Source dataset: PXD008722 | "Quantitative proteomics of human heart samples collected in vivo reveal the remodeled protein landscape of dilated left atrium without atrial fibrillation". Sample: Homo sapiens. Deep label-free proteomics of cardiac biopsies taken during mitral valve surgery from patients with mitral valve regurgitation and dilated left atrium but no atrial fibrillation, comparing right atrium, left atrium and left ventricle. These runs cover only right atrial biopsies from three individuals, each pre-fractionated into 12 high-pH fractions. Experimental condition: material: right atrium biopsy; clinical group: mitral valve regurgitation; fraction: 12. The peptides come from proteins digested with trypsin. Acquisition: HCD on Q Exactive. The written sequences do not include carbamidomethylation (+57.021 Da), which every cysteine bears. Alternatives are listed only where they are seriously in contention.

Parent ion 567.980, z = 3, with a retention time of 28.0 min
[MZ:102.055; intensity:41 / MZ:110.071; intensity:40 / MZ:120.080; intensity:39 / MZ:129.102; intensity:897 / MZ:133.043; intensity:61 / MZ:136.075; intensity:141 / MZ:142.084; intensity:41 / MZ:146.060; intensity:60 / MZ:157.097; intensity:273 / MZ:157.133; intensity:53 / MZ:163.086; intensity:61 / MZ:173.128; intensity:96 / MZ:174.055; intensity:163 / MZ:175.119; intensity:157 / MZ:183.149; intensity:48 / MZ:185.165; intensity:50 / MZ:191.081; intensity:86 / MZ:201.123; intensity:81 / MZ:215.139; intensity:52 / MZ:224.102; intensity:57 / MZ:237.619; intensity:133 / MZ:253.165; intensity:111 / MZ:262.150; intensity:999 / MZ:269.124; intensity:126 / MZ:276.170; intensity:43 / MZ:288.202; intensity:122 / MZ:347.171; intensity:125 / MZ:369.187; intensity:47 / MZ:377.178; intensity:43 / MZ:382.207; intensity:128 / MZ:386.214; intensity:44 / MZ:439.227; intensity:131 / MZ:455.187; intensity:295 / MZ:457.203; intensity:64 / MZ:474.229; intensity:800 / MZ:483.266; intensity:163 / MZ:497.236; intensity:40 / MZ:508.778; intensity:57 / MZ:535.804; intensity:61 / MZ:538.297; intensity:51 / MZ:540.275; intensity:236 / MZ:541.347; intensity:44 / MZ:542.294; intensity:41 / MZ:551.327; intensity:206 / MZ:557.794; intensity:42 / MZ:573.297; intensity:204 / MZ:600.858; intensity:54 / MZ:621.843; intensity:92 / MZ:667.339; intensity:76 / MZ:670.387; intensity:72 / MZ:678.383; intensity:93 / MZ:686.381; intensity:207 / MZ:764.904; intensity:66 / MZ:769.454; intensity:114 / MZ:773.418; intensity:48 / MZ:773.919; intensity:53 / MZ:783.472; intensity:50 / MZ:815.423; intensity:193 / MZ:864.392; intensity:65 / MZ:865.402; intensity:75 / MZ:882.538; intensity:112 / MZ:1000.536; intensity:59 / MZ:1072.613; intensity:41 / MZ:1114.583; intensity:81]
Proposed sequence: GVW[Trp->Kynurenin]LKNGKELVPDSR [very likely]
PTMs: oxidation to kynurenine on W3
Elemental formula: C75H124N22O23
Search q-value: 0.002
Taxon: Homo sapiens
Neutral mass: 1700.918 Da
Order not shown by the fragments: G1-V2, G7-K8
Labelled peaks:
  102.055 imm(E)
  129.102 a2
  157.097 b2
  175.119 y1
  237.619 y4^2
  262.150 y2
  347.171 b3
  377.178 y3
  457.203 y4-17
  474.229 y4
  508.778 b9^2
  557.794 y10^2
  573.297 y5
  621.843 y11^2
  678.383 y12^2
  686.381 y6
  764.904 y13-17^2
  773.418 y13^2
  773.919 y13^2 13C
  815.423 y7
  1000.536 y9
  1114.583 y10